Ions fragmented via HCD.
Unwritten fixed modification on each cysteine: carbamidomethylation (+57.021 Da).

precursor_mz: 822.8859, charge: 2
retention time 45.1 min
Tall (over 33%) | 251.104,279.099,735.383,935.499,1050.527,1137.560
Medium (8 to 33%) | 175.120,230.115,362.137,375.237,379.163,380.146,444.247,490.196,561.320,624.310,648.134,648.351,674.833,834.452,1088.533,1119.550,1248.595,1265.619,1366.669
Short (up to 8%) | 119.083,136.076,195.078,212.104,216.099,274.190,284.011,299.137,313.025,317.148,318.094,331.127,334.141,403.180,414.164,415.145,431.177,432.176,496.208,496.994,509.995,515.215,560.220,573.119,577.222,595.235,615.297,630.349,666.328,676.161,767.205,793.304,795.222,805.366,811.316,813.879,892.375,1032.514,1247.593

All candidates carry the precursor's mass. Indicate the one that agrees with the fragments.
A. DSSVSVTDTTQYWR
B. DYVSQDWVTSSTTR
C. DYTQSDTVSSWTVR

C = DYTQSDTVSSWTVR. The b and y ion matches total 2 for A, 3 for B and 16 for C.

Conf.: 99%
Interpreted peaks:
136.076,immonium Y
175.120,y1
212.104,int TQ-H2O
216.099,int QS
230.115,int TQ
251.104,a2
274.190,y2
279.099,b2
299.137,int TQS-H2O
317.148,int TQS
331.127,int QSD
362.137,b3-H2O
375.237,y3
380.146,b3
432.176,int TQSD
490.196,b4-H2O
561.320,y4
595.235,b5
624.310,y11-H2O 2+
648.351,y5
674.833,y12-H2O 2+
735.383,y6
793.304,b7-H2O
811.316,b7
813.879,precursor-H2O 2+
834.452,y7
892.375,b8-H2O
935.499,y8
1032.514,y9-H2O
1050.527,y9
1119.550,y10-H2O
1137.560,y10
1248.595,y11-NH3
1265.619,y11
1366.669,y12